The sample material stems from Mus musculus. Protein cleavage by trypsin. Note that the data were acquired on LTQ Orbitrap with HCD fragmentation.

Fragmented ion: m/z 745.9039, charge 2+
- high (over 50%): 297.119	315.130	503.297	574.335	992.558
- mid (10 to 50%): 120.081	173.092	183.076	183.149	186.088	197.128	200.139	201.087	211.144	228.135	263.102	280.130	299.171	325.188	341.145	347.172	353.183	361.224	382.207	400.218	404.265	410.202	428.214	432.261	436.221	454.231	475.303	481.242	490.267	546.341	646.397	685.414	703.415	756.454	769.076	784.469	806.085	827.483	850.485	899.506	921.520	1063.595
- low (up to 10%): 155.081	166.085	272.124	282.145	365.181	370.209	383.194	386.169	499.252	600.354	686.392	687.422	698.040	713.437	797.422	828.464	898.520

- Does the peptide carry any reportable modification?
  Yes. On the peptide: dimethylation on K10.

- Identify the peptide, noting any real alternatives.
  1) EANLAAAFGK[Dimethyl]PINF, 0.90

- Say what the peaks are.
  120.081 = F immonium, 166.085 = y1, 173.092 = a2, 183.076 = b2-18, 183.149 = internal PI-28, 186.088 = internal AN, 200.139 = internal NL-28, 201.087 = b2, 211.144 = internal PI, 228.135 = internal NL, 263.102 = y2-17, 280.130 = y2, 297.119 = b3-18, 299.171 = internal ANL, 315.130 = b3, 325.188 = internal PIN, 347.172 = internal AAFG, 361.224 = internal FGK[Dimethyl], 370.209 = internal ANLA, 400.218 = a4, 410.202 = b4-18, 428.214 = b4, 432.261 = internal AFGK[Dimethyl], 481.242 = b5-18, 490.267 = y4, 499.252 = b5, 646.397 = y5, 686.392 = y6-17, 703.415 = y6, 850.485 = y7, 921.520 = y8, 992.558 = y9, 1063.595 = y10

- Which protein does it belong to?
  Dihydrolipoyl dehydrogenase, mitochondrial (Dld, O08749), residues 496 to 509.

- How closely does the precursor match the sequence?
  Expected m/z 745.9037; deviation +0.2 ppm.